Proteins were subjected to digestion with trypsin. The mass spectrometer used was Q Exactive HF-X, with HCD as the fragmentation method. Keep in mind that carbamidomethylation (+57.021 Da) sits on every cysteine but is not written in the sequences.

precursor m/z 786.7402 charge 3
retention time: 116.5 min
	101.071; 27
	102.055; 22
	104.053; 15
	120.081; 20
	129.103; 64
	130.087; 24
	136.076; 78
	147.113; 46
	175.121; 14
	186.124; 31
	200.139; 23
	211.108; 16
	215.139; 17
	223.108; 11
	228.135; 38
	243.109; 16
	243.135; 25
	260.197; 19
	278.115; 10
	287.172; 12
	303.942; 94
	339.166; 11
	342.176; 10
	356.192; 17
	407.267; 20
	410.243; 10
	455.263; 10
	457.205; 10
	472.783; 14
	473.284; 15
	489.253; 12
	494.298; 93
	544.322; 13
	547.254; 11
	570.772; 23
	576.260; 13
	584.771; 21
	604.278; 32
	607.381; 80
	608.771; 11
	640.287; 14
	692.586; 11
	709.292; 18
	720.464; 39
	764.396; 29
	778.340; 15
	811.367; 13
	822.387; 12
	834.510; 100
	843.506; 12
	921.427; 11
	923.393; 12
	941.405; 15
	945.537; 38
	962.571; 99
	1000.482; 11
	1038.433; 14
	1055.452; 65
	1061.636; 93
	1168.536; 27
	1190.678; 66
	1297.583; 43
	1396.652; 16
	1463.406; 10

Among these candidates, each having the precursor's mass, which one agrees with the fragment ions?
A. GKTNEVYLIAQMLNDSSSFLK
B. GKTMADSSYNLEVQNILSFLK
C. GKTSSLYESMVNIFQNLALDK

Chosen: B (GKTMADSSYNLEVQNILSFLK). Counting the matched b and y ions gives 6 for A, 21 for B and 3 for C.

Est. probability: 99%
Interpreted peaks: 101.071 (Imm-Q); 102.055 (Imm-E); 104.053 (Imm-M); 120.081 (Imm-F); 129.103 (y1-H2O); 130.087 (y1-NH3); 136.076 (Imm-Y); 147.113 (y1); 186.124 (b2); 200.139 (internal NL-CO); 215.139 (internal LE-CO); 228.135 (internal NL); 243.109 (internal QN); 243.135 (internal LE); 260.197 (y2); 278.115 (internal YN); 287.172 (b3); 342.176 (internal VQN); 356.192 (internal QNI); 407.267 (y3); 455.263 (internal VQNI); 472.783 (y8-H2O++); 473.284 (y8-H2O++ isotope); 489.253 (b5); 494.298 (y4); 576.260 (b11-NH3++); 584.771 (b11++); 604.278 (b6); 607.381 (y5); 640.287 (b12-H2O++); 720.464 (y6); 778.340 (b8); 811.367 (b15-NH3++); 834.510 (y7); 923.393 (b9-H2O); 941.405 (b9); 945.537 (y8-NH3); 962.571 (y8); 1038.433 (b10-NH3); 1055.452 (b10); 1061.636 (y9); 1168.536 (b11); 1190.678 (y10); 1297.583 (b12); 1396.652 (b13)